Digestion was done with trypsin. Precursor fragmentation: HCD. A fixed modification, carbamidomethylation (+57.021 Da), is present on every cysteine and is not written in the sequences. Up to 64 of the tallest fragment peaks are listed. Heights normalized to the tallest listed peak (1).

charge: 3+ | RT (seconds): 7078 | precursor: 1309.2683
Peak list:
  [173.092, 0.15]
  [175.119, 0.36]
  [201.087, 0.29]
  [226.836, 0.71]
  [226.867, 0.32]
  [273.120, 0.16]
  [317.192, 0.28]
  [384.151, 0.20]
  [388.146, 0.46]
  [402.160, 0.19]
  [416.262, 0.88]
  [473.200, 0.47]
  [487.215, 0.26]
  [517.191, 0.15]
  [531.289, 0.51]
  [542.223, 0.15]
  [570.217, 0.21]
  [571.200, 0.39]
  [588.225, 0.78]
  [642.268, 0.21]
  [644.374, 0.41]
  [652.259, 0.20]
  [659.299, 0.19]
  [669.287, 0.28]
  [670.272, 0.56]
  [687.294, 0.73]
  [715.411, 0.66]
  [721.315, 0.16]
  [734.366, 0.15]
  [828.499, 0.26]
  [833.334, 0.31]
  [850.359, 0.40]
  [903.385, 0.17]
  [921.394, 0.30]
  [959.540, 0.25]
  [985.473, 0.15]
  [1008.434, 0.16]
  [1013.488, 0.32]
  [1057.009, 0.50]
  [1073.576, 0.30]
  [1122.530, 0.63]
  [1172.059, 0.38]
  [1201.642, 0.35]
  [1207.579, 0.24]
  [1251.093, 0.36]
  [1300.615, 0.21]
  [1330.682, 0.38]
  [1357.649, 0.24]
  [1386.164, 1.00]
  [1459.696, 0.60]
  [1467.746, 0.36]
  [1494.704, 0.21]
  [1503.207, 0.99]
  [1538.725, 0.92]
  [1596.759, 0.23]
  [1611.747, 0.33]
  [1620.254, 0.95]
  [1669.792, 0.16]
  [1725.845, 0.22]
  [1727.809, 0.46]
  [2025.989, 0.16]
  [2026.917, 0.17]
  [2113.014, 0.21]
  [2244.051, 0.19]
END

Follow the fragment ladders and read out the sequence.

Precursor m/z = 1309.2683, charge = 3+, neutral mass = 3924.783 Da.

Here is the y series, read from the C-terminus and starting from water plus a proton (19.018):
y1 175.119: +156.101 = R
y3 317.192: +142.073 = a mass that would fit A + A
y4 416.262: +99.070 = V
y5 531.289: +115.027 = D
y6 644.374: +113.085 = L/I
y7 715.411: +71.037 = A
y8 828.499: +113.088 = L/I
y9 959.540: +131.041 = M
y10 1073.576: +114.036 = N
y11 1201.642: +128.066 = Q
y12 1330.682: +129.040 = E
y13 1467.746: +137.064 = H
y15 1725.845: +258.099 = a mass that would fit E + E
y? 2025.989: +300.144 = a gap, not read here
y? 2113.014: +87.025 = S
y? 2244.051: +131.037 = M
What remains between the final y ion and the whole peptide (MH+)? 1681.74 = a gap, not read here

Start at 1.007 (a proton) and follow the b series from the N-terminus:
b2 201.087: +200.080 = possibly A + E (order not shown)
b4 402.160: +201.073 = possibly N + S (order not shown)
b5 473.200: +71.040 = A
b6 588.225: +115.025 = D
b7 687.294: +99.069 = V
b8 850.359: +163.065 = Y
b9 921.394: +71.035 = A
b10 1008.434: +87.040 = S

From b 1008.434, y 2244.051 and the neutral mass: 674.31 = a gap, not read here

Putting the steps together: <200.080><201.073>ADVYAS<674.31>MS<300.144><258.099>HEQNMLALDV<142.073>R. This is not a full sequence. Read L as L or I.

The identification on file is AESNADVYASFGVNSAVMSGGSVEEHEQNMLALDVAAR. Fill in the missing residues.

The gap of 200.080 is AE, calculated 200.080.
The gap of 201.073 is SN, calculated 201.075.
The gap of 674.31 is FGVNSAV, calculated 674.339.
The gap of 300.144 is GGSV, calculated 300.143.
The gap of 258.099 is EE, calculated 258.085.
The gap of 142.073 is AA, calculated 142.074.
Peptide mass: 3924.789 Da (calculated).

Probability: 99%
Annotated peaks: 173.092 = a2, 175.119 = y1, 201.087 = b2, 273.120 = SNA internal, 317.192 = y3, 384.151 = b4-18, 388.146 = SNAD internal, 402.160 = b4, 416.262 = y4, 473.200 = b5, 531.289 = y5, 570.217 = b6-18, 571.200 = b6-17, 588.225 = b6, 644.374 = y6, 659.299 = a7, 669.287 = b7-18, 670.272 = b7-17, 687.294 = b7, 715.411 = y7, 734.366 = y13^2, 828.499 = y8, 833.334 = b8-17, 850.359 = b8, 903.385 = b9-18, 921.394 = b9, 959.540 = y9, 1008.434 = b10, 1013.488 = y19^2, 1057.009 = y20^2, 1073.576 = y10, 1122.530 = y21^2, 1172.059 = y22^2, 1201.642 = y11, 1207.579 = y23^2, 1251.093 = y24^2, 1330.682 = y12, 1357.649 = y26^2, 1386.164 = y27^2, 1459.696 = y28^2, 1467.746 = y13, 1494.704 = y29-17^2, 1503.207 = y29^2, 1538.725 = y30^2, 1596.759 = y14, 1611.747 = y31-17^2, 1620.254 = y31^2, 1669.792 = y32^2, 1725.845 = y15, 2025.989 = y19, 2113.014 = y20, 2244.051 = y21